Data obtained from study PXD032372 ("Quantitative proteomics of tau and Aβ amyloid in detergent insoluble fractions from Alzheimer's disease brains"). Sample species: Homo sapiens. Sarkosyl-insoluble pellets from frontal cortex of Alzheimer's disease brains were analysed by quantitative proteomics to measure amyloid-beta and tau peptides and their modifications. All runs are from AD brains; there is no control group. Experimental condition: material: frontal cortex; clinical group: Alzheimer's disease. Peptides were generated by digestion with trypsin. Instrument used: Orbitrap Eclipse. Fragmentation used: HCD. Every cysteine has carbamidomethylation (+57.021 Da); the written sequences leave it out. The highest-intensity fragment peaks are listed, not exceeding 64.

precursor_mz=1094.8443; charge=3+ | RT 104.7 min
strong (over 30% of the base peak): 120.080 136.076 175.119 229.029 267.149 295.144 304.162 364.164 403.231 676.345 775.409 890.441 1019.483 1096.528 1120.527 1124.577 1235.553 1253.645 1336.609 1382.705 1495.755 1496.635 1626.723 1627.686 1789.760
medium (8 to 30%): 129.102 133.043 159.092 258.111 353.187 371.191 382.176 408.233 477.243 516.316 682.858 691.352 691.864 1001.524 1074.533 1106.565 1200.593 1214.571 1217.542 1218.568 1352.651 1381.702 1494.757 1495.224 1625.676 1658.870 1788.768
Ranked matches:
1. FFSLSSVDKLEQIYECTDTEDVCIVER | firm
Formula: C142H220N34O51S2
Precursor error: +0.1 ppm
Cleavages seen: 18 of 26
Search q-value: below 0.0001
Source protein: WD repeat domain phosphoinositide-interacting protein 2 (WIPI2, Q9Y4P8)
Residues whose order the peaks leave open: L4-E11
Annotation: 120.080 imm F | 133.043 imm C(cam) | 136.076 imm Y | 175.119 y1 | 267.149 a2 | 295.144 b2 | 304.162 y2 | 364.164 b3-18 | 371.191 internal-LEQ | 382.176 b3 | 403.231 y3 | 477.243 b4-18 | 516.316 y4 | 676.345 y5 | 691.352 b12^2 | 775.409 y6 | 890.441 y7 | 1019.483 y8 | 1120.527 y9 | 1217.542 y10-18 | 1235.553 y10 | 1253.645 b11 | 1336.609 y11 | 1381.702 b12 | 1382.705 b12+i | 1496.635 y12 | 1625.676 y13 | 1788.768 y14 | 1789.760 y14+i